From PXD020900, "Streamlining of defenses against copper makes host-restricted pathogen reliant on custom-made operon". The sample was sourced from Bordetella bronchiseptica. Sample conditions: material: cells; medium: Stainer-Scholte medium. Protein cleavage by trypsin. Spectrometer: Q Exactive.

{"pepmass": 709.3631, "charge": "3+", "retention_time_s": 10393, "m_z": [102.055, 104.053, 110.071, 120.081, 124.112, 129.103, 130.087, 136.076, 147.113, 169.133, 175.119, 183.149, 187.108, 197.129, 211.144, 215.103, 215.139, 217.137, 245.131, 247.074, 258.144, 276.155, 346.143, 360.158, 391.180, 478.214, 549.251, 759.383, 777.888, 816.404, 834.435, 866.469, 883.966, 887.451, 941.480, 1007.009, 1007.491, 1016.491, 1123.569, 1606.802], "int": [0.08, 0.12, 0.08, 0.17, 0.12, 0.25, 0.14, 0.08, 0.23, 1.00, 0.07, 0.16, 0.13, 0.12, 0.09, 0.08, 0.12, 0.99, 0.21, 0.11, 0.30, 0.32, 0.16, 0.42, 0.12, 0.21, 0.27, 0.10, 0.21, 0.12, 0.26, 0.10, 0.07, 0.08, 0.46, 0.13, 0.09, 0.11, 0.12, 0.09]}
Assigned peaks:
147.113,y1
276.155,y2
391.180,y3
478.214,y4
549.251,y5
759.383,y7
816.404,y8
887.451,y9
1016.491,y10
777.888,y15++
834.435,y16++
883.966,y17++
941.480,y18++
1007.009,y19++
245.131,b2
360.158,b3
129.103,y1-H2O
130.087,y1-NH3
258.144,y2-H2O
217.137,a2
183.149,int PI-CO
187.108,int DV-CO
211.144,int PI
215.103,int DV
247.074,int MD
346.143,int MDV
102.055,Imm-E
104.053,Imm-M
Match: IMDVLGRPIDEAGPIASDEK
Est. probability: 0.99
Not ruled out: none
PTMs: none | Calculated mass: 2125.0725 Da | Mass error: -2.4 ppm | Backbone bonds with an ion: 14 of 19 | Source protein: ATP synthase subunit beta (atpD, Q7WEM9) | Location: 93-112 | Organism: Bordetella bronchiseptica | Precursor neutral mass: 2125.067 Da | Order taken from the database: G6-D10, P14-I15